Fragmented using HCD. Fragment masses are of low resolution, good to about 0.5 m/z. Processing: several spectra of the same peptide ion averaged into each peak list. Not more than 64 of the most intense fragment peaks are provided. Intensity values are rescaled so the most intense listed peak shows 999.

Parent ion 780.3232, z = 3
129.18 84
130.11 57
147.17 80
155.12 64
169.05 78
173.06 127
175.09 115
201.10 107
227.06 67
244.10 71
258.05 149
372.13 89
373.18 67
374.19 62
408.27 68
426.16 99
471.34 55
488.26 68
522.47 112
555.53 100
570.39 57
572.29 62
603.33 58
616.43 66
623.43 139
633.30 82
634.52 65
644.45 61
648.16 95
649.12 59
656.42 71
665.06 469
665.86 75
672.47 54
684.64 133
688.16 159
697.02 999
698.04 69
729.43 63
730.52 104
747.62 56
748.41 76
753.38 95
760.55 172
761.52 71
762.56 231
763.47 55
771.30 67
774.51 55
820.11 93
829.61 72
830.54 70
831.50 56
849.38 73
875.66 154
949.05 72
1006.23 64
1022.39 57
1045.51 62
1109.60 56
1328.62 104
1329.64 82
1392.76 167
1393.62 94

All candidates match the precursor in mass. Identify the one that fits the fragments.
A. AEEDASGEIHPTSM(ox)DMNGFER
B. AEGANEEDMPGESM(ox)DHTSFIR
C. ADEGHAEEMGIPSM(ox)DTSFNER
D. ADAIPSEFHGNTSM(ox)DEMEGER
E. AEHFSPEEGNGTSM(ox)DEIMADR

B - AEGANEEDMPGESM(ox)DHTSFIR. How many b and y ions does each candidate match? 4 for A, 18 for B, 5 for C, 6 for D and 6 for E.

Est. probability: 0.99
Assigned peaks: 173.06 -> a2, 175.09 -> y1, 201.10 -> b2, 258.05 -> b3, 426.16 -> b5-NH3, 522.47 -> y4, 555.53 -> y9++, 572.29 -> b6, 623.43 -> y5, 633.30 -> y16+++, 648.16 -> y11++, 665.06 -> y17-H2O+++, 688.16 -> y12-H2O++, 697.02 -> y12++, 753.38 -> y13-H2O++, 760.55 -> y6, 761.52 -> y6 isotope, 762.56 -> y13++, 774.51 -> p-H2O+++, 820.11 -> y14++, 875.66 -> y7, 949.05 -> y16++, 1006.23 -> y17++, 1022.39 -> y8, 1109.60 -> y9, 1392.76 -> y12, 1393.62 -> y12 isotope